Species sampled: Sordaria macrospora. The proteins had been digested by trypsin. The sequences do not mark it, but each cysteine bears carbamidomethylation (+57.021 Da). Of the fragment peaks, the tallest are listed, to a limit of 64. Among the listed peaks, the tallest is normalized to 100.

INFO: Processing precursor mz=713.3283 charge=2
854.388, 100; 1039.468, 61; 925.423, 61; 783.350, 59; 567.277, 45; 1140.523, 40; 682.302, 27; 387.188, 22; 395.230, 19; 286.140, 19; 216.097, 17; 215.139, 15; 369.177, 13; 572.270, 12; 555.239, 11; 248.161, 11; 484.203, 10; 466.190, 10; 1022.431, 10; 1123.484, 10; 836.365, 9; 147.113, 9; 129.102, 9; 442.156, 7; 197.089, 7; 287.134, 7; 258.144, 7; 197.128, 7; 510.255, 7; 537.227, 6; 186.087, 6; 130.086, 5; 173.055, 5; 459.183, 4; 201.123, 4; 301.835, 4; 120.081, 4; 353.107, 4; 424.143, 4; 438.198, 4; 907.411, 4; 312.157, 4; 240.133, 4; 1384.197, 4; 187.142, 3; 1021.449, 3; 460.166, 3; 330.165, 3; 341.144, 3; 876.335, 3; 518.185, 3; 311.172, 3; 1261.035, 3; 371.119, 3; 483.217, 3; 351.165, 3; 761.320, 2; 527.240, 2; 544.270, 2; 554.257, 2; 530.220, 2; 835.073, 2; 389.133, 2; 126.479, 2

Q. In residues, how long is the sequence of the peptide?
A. Residues: 14.

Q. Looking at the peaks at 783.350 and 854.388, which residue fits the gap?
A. The spacing comes out at 71.038. That corresponds to alanine (A), residue mass 71.037.

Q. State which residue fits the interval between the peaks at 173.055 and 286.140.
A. The match is leucine or isoleucine (L/I): gap 113.085, residue mass 113.084.

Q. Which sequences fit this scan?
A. GDITNAATDGDFTK, confident

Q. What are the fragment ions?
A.
* 147.11 = y1
* 248.16 = y2
* 395.23 = y3
* 510.26 = y4
* 567.28 = y5
* 682.30 = y6
* 783.35 = y7
* 854.39 = y8
* 925.42 = y9
* 1039.47 = y10
* 1140.52 = y11
* 173.06 = b2
* 286.14 = b3
* 387.19 = b4
* 572.27 = b6
* 129.10 = y1-H2O
* 130.09 = y1-NH3
* 907.41 = y9-H2O
* 1021.45 = y10-H2O
* 1123.48 = y11-NH3
* 369.18 = b4-H2O
* 483.22 = b5-H2O
* 484.20 = b5-NH3
* 554.26 = b6-H2O
* 555.24 = b6-NH3
* 258.14 = a3
* 544.27 = a6
* 186.09 = NA internal
* 187.14 = IT-CO internal
* 197.13 = IT-H2O internal
* 215.14 = IT internal
* 216.10 = TN internal
* 287.13 = TNA internal
* 312.16 = DIT-H2O internal
* 330.17 = DIT internal
* 389.13 = TDGD internal
* 120.08 = imm. F

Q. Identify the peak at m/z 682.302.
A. That's y6 at m/z 682.302, in other words the last 6 residues (DGDFTK), charge 1+.

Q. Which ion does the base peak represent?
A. It is y8 at m/z 854.388: the last 8 residues (ATDGDFTK), charge 1+.